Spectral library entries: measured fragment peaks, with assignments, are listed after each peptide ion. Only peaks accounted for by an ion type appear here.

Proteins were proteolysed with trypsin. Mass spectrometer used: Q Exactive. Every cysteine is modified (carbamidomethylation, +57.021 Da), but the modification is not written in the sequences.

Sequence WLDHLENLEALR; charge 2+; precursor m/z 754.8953
102.055 14 imm E
110.071 73 imm H
112.087 9 imm R-NH3
158.092 13 y1-NH3
159.091 71 imm W
175.118 100 y1
272.173 17 a2
359.237 10 y3
366.176 11 int(LDH)
715.412 10 y6
826.434 9 y7-H2O
844.452 56 y7
957.520 25 y8
1094.599 13 y9
1209.625 13 y10
Reliability: 0.99

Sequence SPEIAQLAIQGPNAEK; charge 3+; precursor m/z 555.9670
101.070 49 imm Q
102.056 14 imm E
127.087 10 int(GP-CO)
129.103 25 y1-H2O
130.086 15 y1-NH3
147.113 27 y1
155.082 8 int(GP)
185.092 16 b2
200.103 9 int(AQ)
212.103 18 int(PN)
227.103 38 int(PE)
242.150 17 int(QL)
258.145 16 y2-H2O
269.124 10 int(GPN)
276.156 9 y2
283.142 28 int(QGP)
296.125 9 b3-H2O
313.190 27 int(IAQ)
314.135 50 b3
347.193 18 y3
363.185 24 y7-H2O++
399.224 13 a4
411.223 8 int(PEIA)
427.220 26 b4
461.233 12 y4
498.258 34 b5
539.280 11 int(PEIAQ)
558.292 33 y5
608.309 14 b6-H2O
615.310 100 y6
626.315 74 b6
722.380 8 b7-NH3
725.363 20 y7-H2O
726.346 76 y7-NH3
739.406 62 b7
743.370 24 y7
810.432 15 b8
856.451 22 y8
927.480 11 y9
Reliability: 0.99